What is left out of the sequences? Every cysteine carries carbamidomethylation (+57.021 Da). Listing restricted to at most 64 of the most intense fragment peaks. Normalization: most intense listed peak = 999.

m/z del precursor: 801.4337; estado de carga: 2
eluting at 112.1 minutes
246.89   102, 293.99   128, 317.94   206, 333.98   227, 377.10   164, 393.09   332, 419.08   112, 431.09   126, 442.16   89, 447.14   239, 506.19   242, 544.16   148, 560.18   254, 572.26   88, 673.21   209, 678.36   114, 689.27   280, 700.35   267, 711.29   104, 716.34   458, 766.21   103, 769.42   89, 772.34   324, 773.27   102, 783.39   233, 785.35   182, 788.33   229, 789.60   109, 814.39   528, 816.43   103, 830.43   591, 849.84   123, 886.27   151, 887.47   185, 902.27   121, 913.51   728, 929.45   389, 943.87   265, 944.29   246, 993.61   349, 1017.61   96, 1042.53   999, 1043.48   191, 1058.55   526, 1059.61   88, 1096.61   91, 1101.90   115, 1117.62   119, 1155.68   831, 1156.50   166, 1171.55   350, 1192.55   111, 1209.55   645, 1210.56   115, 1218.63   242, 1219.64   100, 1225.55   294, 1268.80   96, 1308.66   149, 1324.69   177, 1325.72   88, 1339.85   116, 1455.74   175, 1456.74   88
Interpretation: DMALLEVNPLIVM(ox)K, 99%
PTMs: oxidation on M13
Molecular formula: C71H124N16O21S2
Calculated monoisotopic mass: 1600.8568 Da
Precursor mass error: -2.5 ppm
Intensity explained: 40%
Cleavages seen: 11 of 13
Residues the ladder does not order: D1-M2, P9-L10
Assigned peaks:
b2 246.89
y2 293.99
b3 317.94
y3 393.09
b4 431.09
y4 506.19
b5 544.16
b6 673.21
y12++ 678.36
y6 716.34
b7 772.34
b7 isotope 773.27
y7 830.43
b8 886.27
y8 929.45
y9 1058.55
y9 isotope 1059.61
b10 1096.61
y10 1171.55
b11-NH3 1192.55
b11 1209.55
b11 isotope 1210.56
b12 1308.66
b13 1455.74
b13 isotope 1456.74

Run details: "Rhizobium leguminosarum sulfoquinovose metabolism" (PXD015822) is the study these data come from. Organism(s): Rhizobium cf. leguminosarum. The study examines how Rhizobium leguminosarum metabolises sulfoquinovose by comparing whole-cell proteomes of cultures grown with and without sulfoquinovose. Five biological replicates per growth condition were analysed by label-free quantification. enzyme=trypsin. Data were collected with CID fragmentation on LTQ Orbitrap Elite. Fragment masses are of low resolution, good to about 0.5 m/z.